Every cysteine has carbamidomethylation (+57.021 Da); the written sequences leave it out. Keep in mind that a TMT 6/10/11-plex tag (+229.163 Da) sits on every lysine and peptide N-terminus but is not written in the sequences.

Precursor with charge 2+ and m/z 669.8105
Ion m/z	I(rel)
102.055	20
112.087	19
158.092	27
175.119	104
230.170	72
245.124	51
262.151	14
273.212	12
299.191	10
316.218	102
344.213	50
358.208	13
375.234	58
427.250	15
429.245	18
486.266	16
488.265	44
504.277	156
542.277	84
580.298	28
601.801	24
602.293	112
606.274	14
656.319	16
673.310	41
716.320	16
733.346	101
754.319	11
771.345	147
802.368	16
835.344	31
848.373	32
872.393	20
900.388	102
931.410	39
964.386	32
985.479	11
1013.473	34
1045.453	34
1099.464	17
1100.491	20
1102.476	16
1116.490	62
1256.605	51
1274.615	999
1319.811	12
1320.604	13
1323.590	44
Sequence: NM[Oxidation]DNDELSR (firm)
Modifications: oxidation on M2 | Monoisotopic mass: 1337.6084 Da | Precursor mass error: -1.5 ppm | Intensity explained: 46% | Observed mass: 1337.606 Da | Order taken from the database: N4-D5
Fragment ions: imm(E) at 102.055; imm(R-NH3) at 112.087; y1-NH3 at 158.092; y1 at 175.119; intact tag at 230.170; y2-NH3 at 245.124; y2 at 262.151; a1 at 316.218; b1 at 344.213; y3-NH3 at 358.208; y3 at 375.234; b2-CH4SO at 427.250; y4-H2O at 486.266; y4 at 504.277; b3-CH4SO at 542.277; b3 at 606.274; b4-CH4SO at 656.319; y6-NH3 at 716.320; y6 at 733.346; b5-CH4SO at 771.345; b5 at 835.344; y7 at 848.373; b6-CH4SO at 900.388; y8-CH4SO at 931.410; b6 at 964.386; b7-CH4SO at 1013.473

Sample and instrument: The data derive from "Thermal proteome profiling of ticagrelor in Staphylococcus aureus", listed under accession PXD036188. The material is from Staphylococcus aureus. Conditions of this sample: tmt mix: ticagrelor doses and temperatures (2D thermal proteome profiling). Proteins were subjected to digestion with trypsin. Instrument = Q Exactive.